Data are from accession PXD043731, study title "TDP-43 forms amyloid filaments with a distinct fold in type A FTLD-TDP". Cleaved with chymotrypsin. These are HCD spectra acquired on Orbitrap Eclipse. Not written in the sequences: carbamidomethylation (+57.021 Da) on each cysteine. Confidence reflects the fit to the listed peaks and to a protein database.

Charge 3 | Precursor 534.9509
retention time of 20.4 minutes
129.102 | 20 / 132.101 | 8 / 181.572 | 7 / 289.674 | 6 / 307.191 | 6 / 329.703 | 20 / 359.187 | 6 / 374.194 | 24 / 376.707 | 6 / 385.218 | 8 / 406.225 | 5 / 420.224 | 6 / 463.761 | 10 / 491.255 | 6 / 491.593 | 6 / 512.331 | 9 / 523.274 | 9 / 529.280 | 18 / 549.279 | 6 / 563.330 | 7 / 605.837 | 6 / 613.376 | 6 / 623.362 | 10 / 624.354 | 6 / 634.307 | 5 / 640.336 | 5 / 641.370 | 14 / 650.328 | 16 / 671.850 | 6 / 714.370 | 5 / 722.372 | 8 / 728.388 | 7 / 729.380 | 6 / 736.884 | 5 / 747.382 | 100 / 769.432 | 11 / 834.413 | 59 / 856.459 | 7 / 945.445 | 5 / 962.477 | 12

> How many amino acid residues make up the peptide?
Number of residues: 13.

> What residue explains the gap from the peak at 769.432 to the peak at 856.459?
Difference 87.027, in line with serine (S) (residue mass 87.032).

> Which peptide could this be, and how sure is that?
RKLNEQSPTRCTL [very strong]

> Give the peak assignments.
[(132.101, "y1"), (549.279, "y4"), (650.328, "y5"), (747.382, "y6"), (374.194, "y6^2"), (834.413, "y7"), (962.477, "y8"), (512.331, "b4"), (641.370, "b5"), (769.432, "b6"), (385.218, "b6^2"), (856.459, "b7"), (605.837, "b10^2"), (729.380, "y6-18"), (945.445, "y8-17"), (623.362, "b5-18"), (624.354, "b5-17"), (376.707, "b6-17^2"), (420.224, "b7-17^2"), (613.376, "a5"), (529.280, "precursor-17^3")]